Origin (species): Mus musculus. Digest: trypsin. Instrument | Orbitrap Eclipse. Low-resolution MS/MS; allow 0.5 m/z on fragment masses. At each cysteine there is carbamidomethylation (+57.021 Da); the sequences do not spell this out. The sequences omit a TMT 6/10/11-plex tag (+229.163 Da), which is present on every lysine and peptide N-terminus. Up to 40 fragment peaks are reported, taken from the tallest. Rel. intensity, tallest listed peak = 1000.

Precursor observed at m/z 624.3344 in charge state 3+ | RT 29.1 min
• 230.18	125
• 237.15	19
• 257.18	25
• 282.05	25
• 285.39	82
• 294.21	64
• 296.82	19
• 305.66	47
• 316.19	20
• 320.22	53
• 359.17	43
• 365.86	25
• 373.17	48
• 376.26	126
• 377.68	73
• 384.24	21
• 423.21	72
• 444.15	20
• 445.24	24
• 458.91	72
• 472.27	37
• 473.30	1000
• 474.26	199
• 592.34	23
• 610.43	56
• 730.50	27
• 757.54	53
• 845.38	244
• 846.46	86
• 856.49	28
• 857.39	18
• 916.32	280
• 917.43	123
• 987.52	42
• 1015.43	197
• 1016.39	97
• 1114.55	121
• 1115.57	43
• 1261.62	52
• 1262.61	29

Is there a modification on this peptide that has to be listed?
No, none to report.

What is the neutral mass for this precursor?
Mass (neutral) 1869.981 Da, computed as (m/z − 1.00728) × 3.

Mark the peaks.
m/z 376.26: y1+
m/z 610.43: y3+
m/z 305.66: y3++
m/z 757.54: y4+
m/z 856.49: y5+
m/z 845.38: b5+
m/z 423.21: b5++
m/z 916.32: b6+
m/z 458.91: b6++
m/z 1015.43: b7+
m/z 1114.55: b8+
m/z 1261.62: b9+
m/z 592.34: y3-H2O+
m/z 445.24: a2+
m/z 473.30: y2+ or b2+
m/z 846.46: b5+ 13C
m/z 857.39: y5+ 13C
m/z 917.43: b6+ 13C
m/z 1016.39: b7+ 13C
m/z 1115.57: b8+ 13C
m/z 1262.61: b9+ 13C

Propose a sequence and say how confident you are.
ENPCDAVVFHPK - very high, 99%